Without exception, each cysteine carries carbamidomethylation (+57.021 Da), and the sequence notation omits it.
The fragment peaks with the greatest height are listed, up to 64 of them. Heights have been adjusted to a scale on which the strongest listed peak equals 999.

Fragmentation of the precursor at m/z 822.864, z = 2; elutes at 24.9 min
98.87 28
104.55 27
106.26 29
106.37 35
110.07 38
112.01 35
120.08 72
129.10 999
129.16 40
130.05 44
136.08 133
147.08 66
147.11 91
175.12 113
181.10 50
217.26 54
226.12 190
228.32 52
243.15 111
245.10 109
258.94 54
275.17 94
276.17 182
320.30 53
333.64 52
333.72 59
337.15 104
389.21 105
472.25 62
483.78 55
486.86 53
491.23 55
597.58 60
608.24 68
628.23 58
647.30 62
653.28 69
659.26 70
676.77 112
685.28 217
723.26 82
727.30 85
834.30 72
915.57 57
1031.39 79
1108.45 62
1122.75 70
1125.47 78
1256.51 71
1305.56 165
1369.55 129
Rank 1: FKPM[Oxidation]SFEDEENKQ
P(correct): 0.90
Other possibilities: FKP[Oxidation]MSFEDEENKQ - 0.05
Same sequence; the site is what is uncertain.
Matched intensity: 31% | Backbone bonds with an ion: 6 of 12 | Residues the ladder does not order: F1-K2, P3-M4, S5-D8
Fragment matches under the best match: imm F = 120.08, y1-NH3 = 130.05, y1 = 147.08, y2 = 275.17, b2 = 276.17, y3 = 389.21, int(PM[Oxidation]SFE) = 608.24, y5 = 647.30, y11-CH4SO^2 = 653.28, y11^2 = 685.28, int(PM[Oxidation]SFED) = 723.26, y9 = 1125.47, b10 = 1256.51, y11-CH4SO = 1305.56, y11 = 1369.55

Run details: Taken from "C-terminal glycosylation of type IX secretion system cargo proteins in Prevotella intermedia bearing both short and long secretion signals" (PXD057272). The sample is from Prevotella intermedia ATCC 25611 = DSM 20706. Experimental condition: strain: ATCC 25611; medium: brain-heart infusion and tryptic soy broth with hemin, vitamin K and cysteine; time: 24 h growth. Cleavage enzyme: trypsin. The instrument in this experiment was Orbitrap Fusion Lumos.